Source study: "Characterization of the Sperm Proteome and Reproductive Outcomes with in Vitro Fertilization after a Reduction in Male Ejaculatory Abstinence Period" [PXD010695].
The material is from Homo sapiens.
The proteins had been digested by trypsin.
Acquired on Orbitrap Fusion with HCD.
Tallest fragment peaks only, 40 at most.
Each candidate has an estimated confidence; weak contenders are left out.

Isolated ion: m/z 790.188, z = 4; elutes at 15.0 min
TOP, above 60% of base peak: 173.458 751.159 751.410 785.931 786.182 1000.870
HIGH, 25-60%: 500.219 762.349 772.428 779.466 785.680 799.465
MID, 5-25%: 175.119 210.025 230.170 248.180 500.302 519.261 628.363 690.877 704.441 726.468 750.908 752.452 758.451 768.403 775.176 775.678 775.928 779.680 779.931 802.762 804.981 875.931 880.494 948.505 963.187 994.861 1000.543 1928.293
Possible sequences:
1. [+229.1629]-SSDQDSTNK[+229.1629]EAEAAGVK[+229.1629]PAGVRPR, 0.60
Precursor neutral mass: 3156.723 Da
Matched peaks: 175.119 y1; 752.452 y7; 704.441 y12^2; 799.465 y19^3; 880.494 y21^3; 519.261 b3; 762.349 b5; 875.931 b12^2; 802.762 b17^3; 785.680 precursor-H2O^4; 785.931 precursor-NH3^4; 230.170 cleaved tag; 786.182 precursor-NH3^4 iso1